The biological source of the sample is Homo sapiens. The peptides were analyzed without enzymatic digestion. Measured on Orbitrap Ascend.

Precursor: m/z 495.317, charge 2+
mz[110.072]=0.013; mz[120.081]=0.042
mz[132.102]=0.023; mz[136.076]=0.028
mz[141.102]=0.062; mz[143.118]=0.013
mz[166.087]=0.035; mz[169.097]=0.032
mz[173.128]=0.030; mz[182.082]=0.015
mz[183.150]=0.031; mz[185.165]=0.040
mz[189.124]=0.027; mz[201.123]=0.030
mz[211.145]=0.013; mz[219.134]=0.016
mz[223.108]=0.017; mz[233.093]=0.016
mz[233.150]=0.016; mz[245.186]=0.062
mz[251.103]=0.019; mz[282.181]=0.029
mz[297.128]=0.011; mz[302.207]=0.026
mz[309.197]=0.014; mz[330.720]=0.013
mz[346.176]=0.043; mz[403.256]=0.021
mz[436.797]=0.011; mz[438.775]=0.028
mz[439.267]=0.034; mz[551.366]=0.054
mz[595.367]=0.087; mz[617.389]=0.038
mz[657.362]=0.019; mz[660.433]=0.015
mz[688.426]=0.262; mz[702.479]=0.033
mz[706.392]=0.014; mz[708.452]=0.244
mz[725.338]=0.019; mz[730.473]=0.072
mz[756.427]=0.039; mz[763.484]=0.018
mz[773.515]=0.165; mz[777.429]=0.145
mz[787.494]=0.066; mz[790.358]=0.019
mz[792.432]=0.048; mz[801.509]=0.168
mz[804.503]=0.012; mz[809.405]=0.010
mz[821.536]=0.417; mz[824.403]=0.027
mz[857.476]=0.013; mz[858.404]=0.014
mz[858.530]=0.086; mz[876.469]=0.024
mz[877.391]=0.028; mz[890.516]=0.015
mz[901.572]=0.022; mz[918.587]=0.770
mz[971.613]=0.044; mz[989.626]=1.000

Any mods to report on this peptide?
No.

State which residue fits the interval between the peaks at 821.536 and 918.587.
The gap is 97.051, which matches proline (P), residue mass 97.053.

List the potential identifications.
{"APLLRHLGL": "99%"}

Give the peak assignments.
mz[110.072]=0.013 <Imm-H>; mz[120.081]=0.042 <?>
mz[132.102]=0.023 <y1>; mz[136.076]=0.028 <?>
mz[141.102]=0.062 <a2>; mz[143.118]=0.013 <?>
mz[166.087]=0.035 <?>; mz[169.097]=0.032 <b2>
mz[173.128]=0.030 <?>; mz[182.082]=0.015 <?>
mz[183.150]=0.031 <internal PL-CO>; mz[185.165]=0.040 <?>
mz[189.124]=0.027 <y2>; mz[201.123]=0.030 <?>
mz[211.145]=0.013 <internal PL>; mz[219.134]=0.016 <?>
mz[223.108]=0.017 <?>; mz[233.093]=0.016 <?>
mz[233.150]=0.016 <?>; mz[245.186]=0.062 <?>
mz[251.103]=0.019 <?>; mz[282.181]=0.029 <b3>
mz[297.128]=0.011 <?>; mz[302.207]=0.026 <y3>
mz[309.197]=0.014 <?>; mz[330.720]=0.013 <?>
mz[346.176]=0.043 <?>; mz[403.256]=0.021 <?>
mz[436.797]=0.011 <?>; mz[438.775]=0.028 <?>
mz[439.267]=0.034 <y4>; mz[551.366]=0.054 <b5>
mz[595.367]=0.087 <y5>; mz[617.389]=0.038 <internal PLLRH>
mz[657.362]=0.019 <?>; mz[660.433]=0.015 <a6>
mz[688.426]=0.262 <b6>; mz[702.479]=0.033 <?>
mz[706.392]=0.014 <?>; mz[708.452]=0.244 <y6>
mz[725.338]=0.019 <?>; mz[730.473]=0.072 <internal PLLRHL>
mz[756.427]=0.039 <?>; mz[763.484]=0.018 <?>
mz[773.515]=0.165 <a7>; mz[777.429]=0.145 <?>
mz[787.494]=0.066 <?>; mz[790.358]=0.019 <?>
mz[792.432]=0.048 <?>; mz[801.509]=0.168 <b7>
mz[804.503]=0.012 <y7-NH3>; mz[809.405]=0.010 <?>
mz[821.536]=0.417 <y7>; mz[824.403]=0.027 <?>
mz[857.476]=0.013 <?>; mz[858.404]=0.014 <?>
mz[858.530]=0.086 <b8>; mz[876.469]=0.024 <?>
mz[877.391]=0.028 <?>; mz[890.516]=0.015 <?>
mz[901.572]=0.022 <?>; mz[918.587]=0.770 <y8>
mz[971.613]=0.044 <?>; mz[989.626]=1.000 <p>

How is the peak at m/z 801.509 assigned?
At m/z 801.509: b7, corresponding to the first 7 residues (APLLRHL), charge 1+.

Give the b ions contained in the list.
b2, b3, b5, b6, b7 and b8.

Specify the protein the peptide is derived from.
Protein FAM167B (FAM167B, Q9BTA0), residues 142 to 150.

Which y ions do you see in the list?
y1, y2, y3, y4, y5, y6, y7 and y8.